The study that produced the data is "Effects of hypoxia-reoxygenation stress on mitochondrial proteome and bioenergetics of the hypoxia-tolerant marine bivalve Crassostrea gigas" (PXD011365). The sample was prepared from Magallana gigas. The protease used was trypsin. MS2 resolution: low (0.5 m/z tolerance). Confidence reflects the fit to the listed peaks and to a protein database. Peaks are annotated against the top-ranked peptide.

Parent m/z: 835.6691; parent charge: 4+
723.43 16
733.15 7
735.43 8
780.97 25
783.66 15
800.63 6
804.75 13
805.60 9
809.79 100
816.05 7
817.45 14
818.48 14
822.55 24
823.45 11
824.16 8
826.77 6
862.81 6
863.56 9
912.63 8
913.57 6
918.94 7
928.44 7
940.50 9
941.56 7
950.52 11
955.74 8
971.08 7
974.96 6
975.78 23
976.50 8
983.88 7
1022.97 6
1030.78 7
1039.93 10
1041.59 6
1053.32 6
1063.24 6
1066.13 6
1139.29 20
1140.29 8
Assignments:
mz,ion
735.43,y6
822.55,y7
950.52,y8
804.75,b14^2
918.94,b16^2
1039.93,b18^2
1139.29,b20^2
823.45,y7 M+1
Call: ELAENAMHNLLENEVEQIAQLQSFIEAQK
Confidence: probable
Close rivals: none in contention
Modified residues: none
Elemental formula: C144H231N39O50S
Calculated mass: 3338.6453 Da
Error: +0.6 ppm
Bonds covered: 7 of 28
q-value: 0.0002
Order not shown by the fragments: E1-E14, V15-E16, Q17-I18, A19-Q20, F24-K29